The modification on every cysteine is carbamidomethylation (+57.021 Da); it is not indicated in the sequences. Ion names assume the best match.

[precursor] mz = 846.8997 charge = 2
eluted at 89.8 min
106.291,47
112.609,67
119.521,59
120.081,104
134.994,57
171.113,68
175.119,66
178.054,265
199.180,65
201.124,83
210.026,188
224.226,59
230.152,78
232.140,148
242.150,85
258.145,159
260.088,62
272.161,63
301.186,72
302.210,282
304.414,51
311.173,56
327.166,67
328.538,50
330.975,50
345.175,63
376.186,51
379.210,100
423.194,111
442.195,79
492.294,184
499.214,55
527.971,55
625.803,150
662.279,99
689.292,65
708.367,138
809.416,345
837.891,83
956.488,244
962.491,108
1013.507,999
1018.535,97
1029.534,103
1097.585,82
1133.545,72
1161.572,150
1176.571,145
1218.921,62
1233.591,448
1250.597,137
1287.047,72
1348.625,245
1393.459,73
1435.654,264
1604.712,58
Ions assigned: 120.081 (Imm-F), 171.113 (int GL), 175.119 (y1), 201.124 (int LS), 230.152 (a3), 232.140 (y2), 258.145 (b3), 260.088 (int SDG), 327.166 (b4-H2O), 345.175 (b4), 376.186 (int DLF), 379.210 (y3), 442.195 (b5-H2O), 492.294 (y4), 499.214 (b6-H2O), 662.279 (b7-H2O), 708.367 (y6), 809.416 (y7), 837.891 (precursor-H2O++), 956.488 (y8), 1013.507 (y9), 1176.571 (y10), 1233.591 (y11), 1348.625 (y12), 1435.654 (y13)
Peptide matches: {"SGLSDGYGFTTDLFGR": "confident"}
Modified residues: none
Chemical formula: C75H109N19O26
Precursor mass error: +3.4 ppm
Cleavages seen: 12 of 15
Source protein: Heterogeneous nuclear ribonucleoprotein F (HNRNPF, P52597)
Location: 247-262
Protein's organism: Homo sapiens
Termini: one end was not made by the enzyme

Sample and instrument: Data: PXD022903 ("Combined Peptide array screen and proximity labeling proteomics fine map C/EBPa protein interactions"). Sample from Homo sapiens. Conditions of this sample: strain: NB4; material: cells; extract: neutravidin pulldown of biotinylated proteins; method: BioID, label-free DDA, Q Exactive HF-X. The digesting enzyme was trypsin. Fragmentation was carried out by HCD.